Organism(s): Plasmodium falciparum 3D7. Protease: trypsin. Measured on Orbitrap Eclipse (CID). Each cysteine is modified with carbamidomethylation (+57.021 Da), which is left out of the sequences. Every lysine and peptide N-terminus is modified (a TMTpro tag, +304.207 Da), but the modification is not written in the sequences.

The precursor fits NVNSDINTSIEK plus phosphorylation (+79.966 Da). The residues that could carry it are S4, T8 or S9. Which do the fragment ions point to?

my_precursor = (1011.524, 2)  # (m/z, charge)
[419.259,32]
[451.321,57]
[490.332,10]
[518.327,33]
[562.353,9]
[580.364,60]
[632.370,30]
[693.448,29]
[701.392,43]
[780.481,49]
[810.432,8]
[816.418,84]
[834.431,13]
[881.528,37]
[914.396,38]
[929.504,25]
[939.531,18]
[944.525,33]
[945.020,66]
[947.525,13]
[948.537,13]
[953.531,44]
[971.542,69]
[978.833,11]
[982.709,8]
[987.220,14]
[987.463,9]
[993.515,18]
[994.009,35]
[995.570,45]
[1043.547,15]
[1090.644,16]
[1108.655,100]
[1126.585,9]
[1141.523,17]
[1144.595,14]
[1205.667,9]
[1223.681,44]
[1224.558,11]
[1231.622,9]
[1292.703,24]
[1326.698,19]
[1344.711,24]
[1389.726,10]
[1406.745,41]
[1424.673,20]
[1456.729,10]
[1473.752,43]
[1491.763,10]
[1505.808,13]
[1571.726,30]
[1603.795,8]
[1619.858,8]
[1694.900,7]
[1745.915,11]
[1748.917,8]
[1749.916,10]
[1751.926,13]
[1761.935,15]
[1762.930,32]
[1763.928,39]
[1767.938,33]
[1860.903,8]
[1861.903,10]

The peptide is NVNS(ph)DINTSIEK; the site is S4. Take y_6 at 995.570, y_7 at 1108.655 and y_8 at 1223.681: this evidence fits S4 and not T8. Modification at S4 explains y_4 at 780.481, y_6 at 995.570 and y_7 at 1108.655; modification at S9 does not.

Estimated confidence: 99%
What each peak is:
1108.655  y_7
816.418  b_5-H3PO4
580.364  y_2
451.321  y_1
780.481  y_4
995.570  y_6
1223.681  y_8
1473.752  b_11-H3PO4
701.392  b_4-H3PO4
1406.745  y_10-H3PO4
914.396  b_5
881.528  y_5
518.327  b_2
419.259  b_1
632.370  b_3
1571.726  b_11
693.448  y_3
929.504  b_6-H3PO4
1344.711  b_10-H3PO4
1292.703  y_9-H3PO4
1424.673  b_10-H2O
1141.523  b_7
1090.644  y_7-H2O
1043.547  b_7-H3PO4
1144.595  b_8-H3PO4
1505.808  y_11-H3PO4
1224.558  b_8-H2O
490.332  a_2
1205.667  y_8-H2O
562.353  y_2-H2O
1231.622  b_9-H3PO4
1603.795  y_11